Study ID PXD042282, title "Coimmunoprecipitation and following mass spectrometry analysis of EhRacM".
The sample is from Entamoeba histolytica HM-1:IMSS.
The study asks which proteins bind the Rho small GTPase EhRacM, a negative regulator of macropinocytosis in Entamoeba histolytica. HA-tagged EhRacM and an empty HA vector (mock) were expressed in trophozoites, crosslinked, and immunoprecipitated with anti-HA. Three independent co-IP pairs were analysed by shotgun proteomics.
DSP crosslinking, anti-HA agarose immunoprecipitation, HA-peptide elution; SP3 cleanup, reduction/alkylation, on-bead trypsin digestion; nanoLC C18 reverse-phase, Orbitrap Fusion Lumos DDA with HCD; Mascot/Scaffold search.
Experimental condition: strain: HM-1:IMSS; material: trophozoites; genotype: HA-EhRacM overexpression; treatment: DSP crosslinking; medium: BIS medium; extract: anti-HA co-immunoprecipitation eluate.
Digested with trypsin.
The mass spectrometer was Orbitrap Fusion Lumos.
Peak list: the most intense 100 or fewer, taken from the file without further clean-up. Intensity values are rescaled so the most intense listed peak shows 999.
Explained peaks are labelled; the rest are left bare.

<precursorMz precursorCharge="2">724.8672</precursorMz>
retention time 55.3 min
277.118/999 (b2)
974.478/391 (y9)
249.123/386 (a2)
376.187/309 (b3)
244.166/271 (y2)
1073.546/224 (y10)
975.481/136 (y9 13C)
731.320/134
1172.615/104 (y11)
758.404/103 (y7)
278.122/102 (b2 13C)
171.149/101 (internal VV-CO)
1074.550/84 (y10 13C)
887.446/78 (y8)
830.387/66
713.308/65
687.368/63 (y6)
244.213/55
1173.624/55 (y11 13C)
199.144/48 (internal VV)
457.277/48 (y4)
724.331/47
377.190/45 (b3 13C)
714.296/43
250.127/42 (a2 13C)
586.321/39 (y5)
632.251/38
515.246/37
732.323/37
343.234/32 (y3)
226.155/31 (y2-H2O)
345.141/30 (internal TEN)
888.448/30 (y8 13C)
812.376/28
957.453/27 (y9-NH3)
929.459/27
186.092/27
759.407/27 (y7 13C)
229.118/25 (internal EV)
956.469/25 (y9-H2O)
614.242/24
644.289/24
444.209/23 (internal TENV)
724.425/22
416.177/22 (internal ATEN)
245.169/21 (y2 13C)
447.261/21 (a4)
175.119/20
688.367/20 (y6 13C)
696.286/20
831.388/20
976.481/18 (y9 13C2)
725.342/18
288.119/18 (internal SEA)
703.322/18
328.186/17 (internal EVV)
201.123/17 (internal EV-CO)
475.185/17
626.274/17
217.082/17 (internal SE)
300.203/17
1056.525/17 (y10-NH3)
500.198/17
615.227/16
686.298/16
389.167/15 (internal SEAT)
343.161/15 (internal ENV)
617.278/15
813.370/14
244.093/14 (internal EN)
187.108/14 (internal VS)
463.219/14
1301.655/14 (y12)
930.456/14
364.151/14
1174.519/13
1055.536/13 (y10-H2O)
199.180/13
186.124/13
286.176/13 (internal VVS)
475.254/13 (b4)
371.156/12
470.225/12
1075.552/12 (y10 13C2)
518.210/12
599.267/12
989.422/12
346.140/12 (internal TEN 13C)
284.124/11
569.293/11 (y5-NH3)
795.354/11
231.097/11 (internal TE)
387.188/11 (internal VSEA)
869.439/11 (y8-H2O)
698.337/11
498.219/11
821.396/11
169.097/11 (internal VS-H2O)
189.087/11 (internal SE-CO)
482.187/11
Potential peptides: {"FEVVSEATENVPK": "almost certain, 99%"}
Modifications: none | Formula: C64H101N15O23 | Monoisotopic mass: 1447.7195 Da | Error: +0.3 ppm | Explained intensity: 79% | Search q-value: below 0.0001